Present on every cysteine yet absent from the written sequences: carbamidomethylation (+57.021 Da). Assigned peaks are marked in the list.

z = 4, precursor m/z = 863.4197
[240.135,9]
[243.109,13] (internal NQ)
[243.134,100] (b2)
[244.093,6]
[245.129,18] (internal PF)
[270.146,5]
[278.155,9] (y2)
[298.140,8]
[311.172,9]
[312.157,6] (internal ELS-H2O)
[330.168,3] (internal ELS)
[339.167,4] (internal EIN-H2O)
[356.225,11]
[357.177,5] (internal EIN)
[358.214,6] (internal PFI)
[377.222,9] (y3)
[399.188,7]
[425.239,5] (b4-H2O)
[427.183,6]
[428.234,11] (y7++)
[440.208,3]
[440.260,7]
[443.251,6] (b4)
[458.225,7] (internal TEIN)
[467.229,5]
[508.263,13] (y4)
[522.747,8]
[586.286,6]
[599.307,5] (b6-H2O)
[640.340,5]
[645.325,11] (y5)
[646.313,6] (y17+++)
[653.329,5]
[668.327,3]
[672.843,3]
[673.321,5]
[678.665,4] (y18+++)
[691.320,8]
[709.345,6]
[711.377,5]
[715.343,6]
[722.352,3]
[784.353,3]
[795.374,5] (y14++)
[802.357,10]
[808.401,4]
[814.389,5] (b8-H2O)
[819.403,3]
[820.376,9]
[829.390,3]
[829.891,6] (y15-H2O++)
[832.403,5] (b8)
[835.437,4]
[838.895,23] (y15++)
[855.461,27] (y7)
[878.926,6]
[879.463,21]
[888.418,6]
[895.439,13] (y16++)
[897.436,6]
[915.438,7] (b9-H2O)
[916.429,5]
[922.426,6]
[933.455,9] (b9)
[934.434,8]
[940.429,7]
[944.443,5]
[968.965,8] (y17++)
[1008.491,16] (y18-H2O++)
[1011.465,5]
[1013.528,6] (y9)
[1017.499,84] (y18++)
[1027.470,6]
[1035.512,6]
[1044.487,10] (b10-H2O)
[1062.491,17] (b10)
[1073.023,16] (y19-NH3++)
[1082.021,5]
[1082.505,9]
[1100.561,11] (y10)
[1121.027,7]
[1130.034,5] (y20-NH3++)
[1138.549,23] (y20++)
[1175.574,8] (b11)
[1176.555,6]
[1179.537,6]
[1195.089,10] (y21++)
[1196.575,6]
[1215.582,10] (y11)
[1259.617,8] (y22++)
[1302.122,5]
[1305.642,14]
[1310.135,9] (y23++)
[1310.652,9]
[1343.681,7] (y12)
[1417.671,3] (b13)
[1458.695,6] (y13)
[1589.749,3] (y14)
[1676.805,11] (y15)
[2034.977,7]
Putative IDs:
1. IELSSSSQTEINQPFISMDKDSGTPLHMVMK | confident, 99%
Modified residues: none
Monoisotopic mass: 3449.6517 Da
Share of listed intensity explained: 65%
Backbone bonds with an ion: 21 of 30
Source protein: Chaperone protein DnaK (dnaK, A1B4E9)
Residues: 265-295
Species: Paracoccus denitrificans
Precursor neutral mass: 3449.650 Da

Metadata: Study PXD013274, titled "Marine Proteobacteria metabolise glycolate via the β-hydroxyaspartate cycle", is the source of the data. Sample source (organism): Paracoccus denitrificans PD1222. The sample: strain: PD1222; material: cells; time: mid-exponential phase; extract: SDS lysate, tryptic peptides (SP3). Proteins were subjected to digestion with trypsin. MS/MS acquired on Q Exactive.